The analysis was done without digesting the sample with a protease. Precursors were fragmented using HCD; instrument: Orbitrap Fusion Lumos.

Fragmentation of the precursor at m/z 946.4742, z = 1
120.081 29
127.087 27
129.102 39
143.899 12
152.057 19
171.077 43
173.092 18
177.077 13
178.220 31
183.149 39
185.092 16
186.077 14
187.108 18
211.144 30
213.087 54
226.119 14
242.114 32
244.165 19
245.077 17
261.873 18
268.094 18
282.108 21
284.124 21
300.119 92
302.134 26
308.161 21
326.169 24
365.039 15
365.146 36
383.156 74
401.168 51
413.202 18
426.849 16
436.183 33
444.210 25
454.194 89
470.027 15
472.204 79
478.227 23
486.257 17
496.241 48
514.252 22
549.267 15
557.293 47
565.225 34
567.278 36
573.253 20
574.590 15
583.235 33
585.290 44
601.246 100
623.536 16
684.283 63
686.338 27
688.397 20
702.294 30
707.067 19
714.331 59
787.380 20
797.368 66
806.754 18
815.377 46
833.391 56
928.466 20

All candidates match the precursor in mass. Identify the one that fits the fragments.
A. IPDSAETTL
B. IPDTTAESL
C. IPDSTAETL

The answer is C.

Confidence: 99%
Assigned peaks:
| m/z | ion |
|---|---|
| 601.25 | int PDSTAE |
| 300.12 | int PDS |
| 472.20 | int PDSTA |
| 797.37 | b8-H2O |
| 714.33 | b7 |
| 833.39 | y8 |
| 401.17 | int PDST |
| 496.24 | b5-H2O |
| 557.29 | a6 |
| 815.38 | b8 |
| 585.29 | b6 |
| 183.15 | a2 |
| 567.28 | b6-H2O |
| 211.14 | b2 |
| 686.34 | a7 |
| 302.13 | int TAE |
| 326.17 | b3 |
| 514.25 | b5 |
| 284.12 | int TAE-H2O |
| 282.11 | int PDS-H2O |
| 928.47 | parent-H2O |
| 787.38 | a8 |
| 413.20 | b4 |
| 486.26 | a5 |